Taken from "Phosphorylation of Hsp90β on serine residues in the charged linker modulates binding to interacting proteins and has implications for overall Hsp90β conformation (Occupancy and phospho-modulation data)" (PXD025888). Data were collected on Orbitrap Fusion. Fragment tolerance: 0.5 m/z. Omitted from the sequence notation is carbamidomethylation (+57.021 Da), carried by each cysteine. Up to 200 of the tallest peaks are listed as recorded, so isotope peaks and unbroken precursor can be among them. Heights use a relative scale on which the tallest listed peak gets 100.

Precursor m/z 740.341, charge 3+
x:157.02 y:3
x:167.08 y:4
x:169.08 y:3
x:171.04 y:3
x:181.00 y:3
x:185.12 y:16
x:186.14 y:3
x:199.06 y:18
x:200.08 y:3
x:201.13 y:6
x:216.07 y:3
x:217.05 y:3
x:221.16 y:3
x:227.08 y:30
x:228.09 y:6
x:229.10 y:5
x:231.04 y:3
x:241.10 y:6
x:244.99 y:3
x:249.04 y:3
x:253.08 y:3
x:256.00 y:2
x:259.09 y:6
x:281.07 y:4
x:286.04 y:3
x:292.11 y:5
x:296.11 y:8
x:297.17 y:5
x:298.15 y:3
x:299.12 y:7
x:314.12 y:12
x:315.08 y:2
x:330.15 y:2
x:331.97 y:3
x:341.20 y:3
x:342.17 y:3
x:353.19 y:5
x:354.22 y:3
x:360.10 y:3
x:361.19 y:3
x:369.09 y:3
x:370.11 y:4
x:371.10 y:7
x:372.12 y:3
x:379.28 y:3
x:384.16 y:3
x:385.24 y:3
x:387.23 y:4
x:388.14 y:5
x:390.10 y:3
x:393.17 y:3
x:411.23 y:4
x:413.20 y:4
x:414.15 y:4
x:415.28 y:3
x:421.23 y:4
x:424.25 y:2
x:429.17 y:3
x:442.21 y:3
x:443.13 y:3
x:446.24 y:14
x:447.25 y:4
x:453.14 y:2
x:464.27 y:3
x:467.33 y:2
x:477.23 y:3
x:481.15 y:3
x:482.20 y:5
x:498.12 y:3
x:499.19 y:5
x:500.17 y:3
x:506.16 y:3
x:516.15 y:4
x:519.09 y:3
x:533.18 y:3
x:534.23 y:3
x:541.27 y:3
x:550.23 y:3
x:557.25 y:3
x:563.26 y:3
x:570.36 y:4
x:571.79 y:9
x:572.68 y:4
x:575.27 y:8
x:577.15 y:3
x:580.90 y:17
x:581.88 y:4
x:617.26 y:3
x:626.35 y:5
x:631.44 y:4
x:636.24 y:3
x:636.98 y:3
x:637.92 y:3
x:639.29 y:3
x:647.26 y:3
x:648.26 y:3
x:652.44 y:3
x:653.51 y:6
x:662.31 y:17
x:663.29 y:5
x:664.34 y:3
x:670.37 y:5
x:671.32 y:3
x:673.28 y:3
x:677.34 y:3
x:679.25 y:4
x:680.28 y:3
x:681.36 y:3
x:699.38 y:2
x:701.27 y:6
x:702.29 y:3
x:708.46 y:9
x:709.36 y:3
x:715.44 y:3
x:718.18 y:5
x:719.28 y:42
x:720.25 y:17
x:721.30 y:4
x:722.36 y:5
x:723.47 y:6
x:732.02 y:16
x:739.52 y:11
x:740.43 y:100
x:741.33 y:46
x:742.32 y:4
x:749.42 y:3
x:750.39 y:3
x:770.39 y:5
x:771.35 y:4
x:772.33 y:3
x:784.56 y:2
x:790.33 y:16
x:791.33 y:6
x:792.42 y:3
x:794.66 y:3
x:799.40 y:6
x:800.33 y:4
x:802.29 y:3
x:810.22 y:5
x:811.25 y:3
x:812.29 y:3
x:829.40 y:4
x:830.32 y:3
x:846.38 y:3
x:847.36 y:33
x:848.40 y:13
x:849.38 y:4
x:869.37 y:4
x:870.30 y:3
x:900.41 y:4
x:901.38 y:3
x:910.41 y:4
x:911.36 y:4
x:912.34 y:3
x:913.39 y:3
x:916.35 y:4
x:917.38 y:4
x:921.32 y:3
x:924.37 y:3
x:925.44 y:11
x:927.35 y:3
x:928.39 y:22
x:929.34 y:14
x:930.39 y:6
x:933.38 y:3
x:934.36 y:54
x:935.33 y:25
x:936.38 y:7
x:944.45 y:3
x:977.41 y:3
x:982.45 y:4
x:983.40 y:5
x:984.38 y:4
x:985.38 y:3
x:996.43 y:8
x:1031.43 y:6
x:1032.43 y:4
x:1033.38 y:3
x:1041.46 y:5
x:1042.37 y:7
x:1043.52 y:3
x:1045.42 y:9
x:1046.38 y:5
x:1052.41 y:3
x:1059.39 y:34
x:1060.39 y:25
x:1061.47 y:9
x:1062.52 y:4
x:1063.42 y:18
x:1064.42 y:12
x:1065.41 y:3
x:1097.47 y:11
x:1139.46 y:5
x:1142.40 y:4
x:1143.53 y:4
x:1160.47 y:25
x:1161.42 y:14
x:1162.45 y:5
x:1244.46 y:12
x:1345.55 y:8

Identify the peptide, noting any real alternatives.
{"K(+8.01)IYQEEEMPESGAGSEFNR(+10.01)": "99%"}

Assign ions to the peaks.
934.36 y9+ | 719.28 y6+ | 1059.39 b8+ | 847.36 y8+ | 935.33 y9+ iso1 | 1060.39 b8+ iso1 | 1160.47 y11+ | 928.39 b7+ | 1063.42 y10+ | 720.25 y6+ iso1 | 580.90 y11++ | 662.31 y5+ | 185.12 y1+ | 790.33 y7+ | 1161.42 y11+ iso1 | 446.24 y3+ | 929.34 b7+ iso1 | 848.40 y8+ iso1 | 1064.42 y10+ iso1 | 1045.42 y10-H2O+ | 575.27 y4+ | 299.12 y2+ | 799.40 b6+ | 1031.43 a8+ | 791.33 y7+ iso1 | 701.27 y6-H2O+ | 770.39 b14-H2O++ | 663.29 y5+ iso1 | 1041.46 b8-H2O+ | 670.37 b5+ | 910.41 b7-H2O+ | 413.20 b3+ | 447.25 y3+ iso1 | 800.33 b6+ iso1 | 385.24 a3+ | 557.25 y4-H2O+ | 671.32 b5+ iso1 | 541.27 b4+

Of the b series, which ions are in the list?
b3, b4, b5, b6, b7 and b8.

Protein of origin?
General transcription factor IIF subunit 1 (GTF2F1, P35269), residues 55 to 73.

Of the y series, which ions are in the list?
y1, y2, y3, y4, y5, y6, y7, y8, y9, y10 and y11.